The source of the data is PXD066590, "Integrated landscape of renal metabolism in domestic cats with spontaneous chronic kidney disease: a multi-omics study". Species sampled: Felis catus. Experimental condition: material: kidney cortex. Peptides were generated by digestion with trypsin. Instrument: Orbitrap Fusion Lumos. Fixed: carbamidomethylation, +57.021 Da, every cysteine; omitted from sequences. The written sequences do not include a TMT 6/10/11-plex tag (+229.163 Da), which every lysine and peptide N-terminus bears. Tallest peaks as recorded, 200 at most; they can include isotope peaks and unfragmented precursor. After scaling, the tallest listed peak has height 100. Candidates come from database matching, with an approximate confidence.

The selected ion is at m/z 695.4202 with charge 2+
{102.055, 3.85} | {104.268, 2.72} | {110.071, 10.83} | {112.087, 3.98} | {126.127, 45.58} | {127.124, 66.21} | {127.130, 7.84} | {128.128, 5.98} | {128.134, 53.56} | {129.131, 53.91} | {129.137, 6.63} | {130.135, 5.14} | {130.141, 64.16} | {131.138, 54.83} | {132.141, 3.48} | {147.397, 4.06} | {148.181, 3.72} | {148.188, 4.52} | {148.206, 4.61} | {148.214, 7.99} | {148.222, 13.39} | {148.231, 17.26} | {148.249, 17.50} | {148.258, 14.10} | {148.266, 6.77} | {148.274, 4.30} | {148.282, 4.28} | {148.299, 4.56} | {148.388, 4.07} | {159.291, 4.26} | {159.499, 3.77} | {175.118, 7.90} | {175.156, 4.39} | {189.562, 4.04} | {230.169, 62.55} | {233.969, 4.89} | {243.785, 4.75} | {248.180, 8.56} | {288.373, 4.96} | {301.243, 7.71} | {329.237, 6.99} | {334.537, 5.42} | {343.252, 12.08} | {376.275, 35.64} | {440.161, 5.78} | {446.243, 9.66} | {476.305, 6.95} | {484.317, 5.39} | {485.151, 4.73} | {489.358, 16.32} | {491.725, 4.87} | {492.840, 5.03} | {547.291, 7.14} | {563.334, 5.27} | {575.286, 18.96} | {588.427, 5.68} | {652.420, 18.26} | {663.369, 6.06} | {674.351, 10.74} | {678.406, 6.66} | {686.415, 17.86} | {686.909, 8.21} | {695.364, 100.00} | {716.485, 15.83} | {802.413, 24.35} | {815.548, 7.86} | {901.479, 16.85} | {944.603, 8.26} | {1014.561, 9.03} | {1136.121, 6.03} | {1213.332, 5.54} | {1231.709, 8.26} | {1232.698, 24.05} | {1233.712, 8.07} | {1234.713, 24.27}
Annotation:
102.055 → imm(E)
126.127 → reporter ion
127.124 → reporter ion
127.130 → reporter ion
128.128 → reporter ion
128.134 → reporter ion
129.131 → reporter ion
129.137 → reporter ion
130.135 → reporter ion
130.141 → reporter ion
131.138 → reporter ion
132.141 → reporter ion iso1
230.169 → tag ion
376.275 → y1
446.243 → b2
489.358 → y2
547.291 → a3
575.286 → b3
588.427 → y3
674.351 → b4
686.415 → p-H2O²⁺
716.485 → y4
802.413 → b5
815.548 → y5
901.479 → b6
944.603 → y6
1014.561 → b7
Peptide call: SEEVQVIK (confident, 99%)
Modified residues: only the fixed ones
Monoisotopic mass: 1388.8281 Da
Error: -1.6 ppm
Share of listed intensity explained: 58%
Bond coverage: 6 of 7
Precursor neutral mass: 1388.826 Da
Residues the ladder does not order: S1-E2